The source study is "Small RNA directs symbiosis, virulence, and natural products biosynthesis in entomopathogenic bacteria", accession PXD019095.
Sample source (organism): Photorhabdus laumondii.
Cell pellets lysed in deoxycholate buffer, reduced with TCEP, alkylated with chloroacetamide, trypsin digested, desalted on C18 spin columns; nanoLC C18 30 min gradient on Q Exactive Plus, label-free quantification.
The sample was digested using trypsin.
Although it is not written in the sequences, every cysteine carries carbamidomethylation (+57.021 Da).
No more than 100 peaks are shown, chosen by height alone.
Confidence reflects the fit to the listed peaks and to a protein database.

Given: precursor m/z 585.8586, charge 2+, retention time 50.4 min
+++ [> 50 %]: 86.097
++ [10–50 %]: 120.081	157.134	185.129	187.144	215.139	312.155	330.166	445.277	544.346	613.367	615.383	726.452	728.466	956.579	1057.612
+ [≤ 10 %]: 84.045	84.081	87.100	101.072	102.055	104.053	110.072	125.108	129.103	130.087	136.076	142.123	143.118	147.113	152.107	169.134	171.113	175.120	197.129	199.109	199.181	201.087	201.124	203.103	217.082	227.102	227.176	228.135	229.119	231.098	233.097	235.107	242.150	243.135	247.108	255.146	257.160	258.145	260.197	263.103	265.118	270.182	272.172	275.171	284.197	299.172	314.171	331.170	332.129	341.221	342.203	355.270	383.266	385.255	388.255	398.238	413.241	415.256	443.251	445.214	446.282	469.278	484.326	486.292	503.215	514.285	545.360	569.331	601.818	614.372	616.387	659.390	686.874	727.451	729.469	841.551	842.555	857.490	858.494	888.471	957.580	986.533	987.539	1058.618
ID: LTDILAVGLQK
Certainty: near certain, 99%
PTMs: none
Theoretical neutral mass: 1169.7020 Da
Error: +0.6 ppm
Matched intensity: 69%
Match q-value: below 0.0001
Neutral mass: 1169.703 Da
Fragment matches: 86.097 (immonium L/I); 330.166 (b3); 728.466 (y7); 615.383 (y6); 187.144 (a2); 956.579 (y9); 445.277 (y4); 215.139 (b2); 185.129 (int(LA)); 312.155 (b3-H2O); 544.346 (y5); 157.134 (int(LA-CO)); 201.124 (int(DI-CO)); 415.256 (a4); 957.580 (y9+i); 729.469 (y7+i); 197.129 (b2-H2O); 275.171 (y2); 841.551 (y8); 129.103 (y1-H2O); 443.251 (b4); 143.118 (int(AV-CO)); 229.119 (int(DI)); 147.113 (y1); 616.387 (y6+i); 258.145 (y2-NH3); 227.176 (int(IL)); 87.100 (immonium L/I+i); 284.197 (int(LAV)); 101.072 (immonium Q); 257.160 (y2-H2O); 342.203 (int(DIL)); 299.172 (int(GLQ)); 413.241 (int(DILA)); 84.081 (immonium K-NH3); 171.113 (int(AV)); 388.255 (y3); 84.045 (immonium Q-NH3); 228.135 (int(AVG)); 217.082 (int(TD)); 341.221 (int(LAVG)); 446.282 (y4+i); 130.087 (y1-NH3); 398.238 (int(VGLQ)); 199.181 (int(IL-CO)); 242.150 (int(LQ)); 331.170 (b3+i); 842.555 (y8+i); 270.182 (int(VGL))